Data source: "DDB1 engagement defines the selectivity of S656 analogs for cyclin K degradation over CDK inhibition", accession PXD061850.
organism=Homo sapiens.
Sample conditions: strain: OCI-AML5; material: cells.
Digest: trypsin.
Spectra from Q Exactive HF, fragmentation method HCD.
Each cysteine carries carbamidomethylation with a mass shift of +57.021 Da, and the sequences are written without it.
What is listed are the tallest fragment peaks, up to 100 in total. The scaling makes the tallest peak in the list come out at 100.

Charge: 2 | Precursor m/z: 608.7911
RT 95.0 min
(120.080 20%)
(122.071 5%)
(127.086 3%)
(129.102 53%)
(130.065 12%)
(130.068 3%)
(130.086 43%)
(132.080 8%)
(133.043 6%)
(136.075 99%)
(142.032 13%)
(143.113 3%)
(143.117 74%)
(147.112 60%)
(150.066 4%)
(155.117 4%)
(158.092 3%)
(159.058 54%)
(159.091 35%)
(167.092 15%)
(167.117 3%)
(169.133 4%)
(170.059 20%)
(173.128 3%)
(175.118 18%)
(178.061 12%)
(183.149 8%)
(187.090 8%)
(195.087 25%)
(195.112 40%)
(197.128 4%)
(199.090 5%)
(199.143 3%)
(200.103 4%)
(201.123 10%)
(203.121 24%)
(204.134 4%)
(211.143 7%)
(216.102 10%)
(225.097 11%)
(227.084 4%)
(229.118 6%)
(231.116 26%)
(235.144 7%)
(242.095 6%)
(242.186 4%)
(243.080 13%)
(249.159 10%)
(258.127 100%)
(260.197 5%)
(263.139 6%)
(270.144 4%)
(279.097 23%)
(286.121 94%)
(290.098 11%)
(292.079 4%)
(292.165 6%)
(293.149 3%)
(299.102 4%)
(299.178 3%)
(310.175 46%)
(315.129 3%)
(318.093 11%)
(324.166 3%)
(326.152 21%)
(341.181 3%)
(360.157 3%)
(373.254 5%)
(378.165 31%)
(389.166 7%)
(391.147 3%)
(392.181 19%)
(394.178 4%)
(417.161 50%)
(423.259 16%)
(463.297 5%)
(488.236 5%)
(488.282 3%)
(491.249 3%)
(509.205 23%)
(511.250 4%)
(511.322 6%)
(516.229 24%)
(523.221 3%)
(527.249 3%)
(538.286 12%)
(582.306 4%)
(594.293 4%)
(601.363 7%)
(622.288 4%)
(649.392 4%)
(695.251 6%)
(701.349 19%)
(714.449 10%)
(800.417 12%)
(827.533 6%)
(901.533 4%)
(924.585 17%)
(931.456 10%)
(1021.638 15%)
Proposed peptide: (+26.02)-VCMVYDLYK
Confidence: 0.90
Alternatives: none
Mods: an acetaldehyde adduct on the N-terminus
Cleavages seen: 7 of 8
Organism: Homo sapiens
Measured neutral mass: 1215.568 Da
Labelled peaks: {"y1-18": 129.102, "y1-17": 130.086, "C(cam) immonium": 133.043, "Y immonium": 136.075, "y1": 147.112, "a2": 258.127, "b2": 286.121, "y2-18": 292.165, "y2-17": 293.149, "y2": 310.175, "internal-VYD": 378.165, "a3": 389.166, "internal-CMV": 391.147, "internal-YDL": 392.181, "internal-MVY": 394.178, "b3": 417.161, "y3": 423.259, "a4": 488.236, "internal-VYDL": 491.249, "internal-MVYD": 509.205, "b4": 516.229, "y4": 538.286, "y5": 701.349, "y6": 800.417, "y7": 931.456}